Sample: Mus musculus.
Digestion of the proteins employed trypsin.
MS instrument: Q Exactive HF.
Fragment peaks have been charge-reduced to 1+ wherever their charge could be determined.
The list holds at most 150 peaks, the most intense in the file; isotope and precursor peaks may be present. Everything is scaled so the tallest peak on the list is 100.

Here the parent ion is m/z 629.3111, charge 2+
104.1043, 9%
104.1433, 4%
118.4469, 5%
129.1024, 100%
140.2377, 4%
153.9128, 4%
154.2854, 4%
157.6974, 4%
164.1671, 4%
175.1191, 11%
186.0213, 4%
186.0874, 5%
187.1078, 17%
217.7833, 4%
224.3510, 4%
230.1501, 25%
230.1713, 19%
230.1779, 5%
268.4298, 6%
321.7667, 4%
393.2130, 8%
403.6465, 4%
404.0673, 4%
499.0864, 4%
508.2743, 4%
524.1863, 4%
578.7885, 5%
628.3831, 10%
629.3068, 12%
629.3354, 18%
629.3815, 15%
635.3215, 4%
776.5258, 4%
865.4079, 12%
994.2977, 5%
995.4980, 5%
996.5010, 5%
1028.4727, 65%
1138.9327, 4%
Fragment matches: 1028.4727 is y8 | 230.1501 is b2 | 629.3068 is precursor++ | 865.4079 is y7 | 175.1191 is y1 | 393.2130 is b3 | 578.7885 is y9++ | 635.3215 is y5
Leading candidate: TKYETEVTMR
Confidence in the match: 99%
PTMs: none | Chemical formula: C53H88N14O19S | Intensity explained: 33% | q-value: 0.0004 | Neutral mass: 1256.608 Da